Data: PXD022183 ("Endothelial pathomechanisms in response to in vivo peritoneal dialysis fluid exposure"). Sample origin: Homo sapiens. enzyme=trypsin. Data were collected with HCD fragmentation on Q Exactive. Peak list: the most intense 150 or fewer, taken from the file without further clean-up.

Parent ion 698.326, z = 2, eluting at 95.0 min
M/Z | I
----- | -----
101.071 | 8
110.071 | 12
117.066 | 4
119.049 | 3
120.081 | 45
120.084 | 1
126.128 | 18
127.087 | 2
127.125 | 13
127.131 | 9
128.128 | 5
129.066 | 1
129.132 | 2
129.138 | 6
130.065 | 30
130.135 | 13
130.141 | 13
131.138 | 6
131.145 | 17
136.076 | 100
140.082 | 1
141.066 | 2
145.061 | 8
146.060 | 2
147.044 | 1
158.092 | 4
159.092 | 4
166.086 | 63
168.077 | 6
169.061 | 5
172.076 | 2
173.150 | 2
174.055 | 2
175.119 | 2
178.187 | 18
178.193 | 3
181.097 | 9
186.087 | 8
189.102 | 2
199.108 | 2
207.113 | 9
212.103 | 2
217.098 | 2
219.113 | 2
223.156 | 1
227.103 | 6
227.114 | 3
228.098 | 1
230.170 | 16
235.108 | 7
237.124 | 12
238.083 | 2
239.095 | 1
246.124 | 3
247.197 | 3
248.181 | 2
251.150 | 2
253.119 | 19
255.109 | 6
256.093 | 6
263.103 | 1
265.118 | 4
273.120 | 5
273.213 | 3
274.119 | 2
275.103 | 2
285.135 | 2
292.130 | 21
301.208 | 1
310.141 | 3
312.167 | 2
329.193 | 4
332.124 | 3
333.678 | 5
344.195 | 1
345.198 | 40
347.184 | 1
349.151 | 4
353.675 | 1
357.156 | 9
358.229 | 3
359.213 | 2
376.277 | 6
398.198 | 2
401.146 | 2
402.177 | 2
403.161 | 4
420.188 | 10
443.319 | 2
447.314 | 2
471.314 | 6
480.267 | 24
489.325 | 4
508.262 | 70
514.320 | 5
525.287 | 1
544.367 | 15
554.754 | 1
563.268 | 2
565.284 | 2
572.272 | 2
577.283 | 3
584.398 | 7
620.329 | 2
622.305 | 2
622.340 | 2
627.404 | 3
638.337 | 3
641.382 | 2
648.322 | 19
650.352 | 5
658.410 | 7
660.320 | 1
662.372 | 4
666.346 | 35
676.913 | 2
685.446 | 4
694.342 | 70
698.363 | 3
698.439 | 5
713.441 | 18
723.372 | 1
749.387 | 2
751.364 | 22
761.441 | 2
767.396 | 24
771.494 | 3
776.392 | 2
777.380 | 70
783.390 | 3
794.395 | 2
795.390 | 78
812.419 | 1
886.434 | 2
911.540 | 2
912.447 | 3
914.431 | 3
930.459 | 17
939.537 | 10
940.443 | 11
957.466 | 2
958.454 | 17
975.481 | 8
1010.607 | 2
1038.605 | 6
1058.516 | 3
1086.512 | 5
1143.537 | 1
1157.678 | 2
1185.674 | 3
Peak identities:
166.086 y1
253.119 y2
310.141 y3
345.198 b1
508.262 b2
694.342 b3
795.390 b4
958.454 b5
1086.512 b6
1143.537 b7
235.108 y2-H2O
292.130 y3-H2O
420.188 y4-H2O
777.380 b4-H2O
940.443 b5-H2O
480.267 a2
666.346 a3
767.396 a4
930.459 a5
1058.516 a6
117.066 internal GS-CO
145.061 internal GS
158.092 internal QG-CO
186.087 internal QG
237.124 internal TY-CO
255.109 internal QGS-H2O
265.118 internal TY
273.120 internal QGS
349.151 internal YQG
101.071 Q immonium
120.081 F immonium
136.076 Y immonium
159.092 W immonium
230.170 cleaved tag
126.128 reporter ion
127.125 reporter ion
127.131 reporter ion
128.128 reporter ion
129.132 reporter ion
129.138 reporter ion
130.135 reporter ion
130.141 reporter ion
131.138 reporter ion
131.145 reporter ion
Putative peptide: [TMT6plex]-DYWTYQGSF - very strong
Theoretical neutral mass: 1394.6346 Da | Bond coverage: 8 of 8 | Source protein: Carbonic anhydrase 3 (CA3, P07451)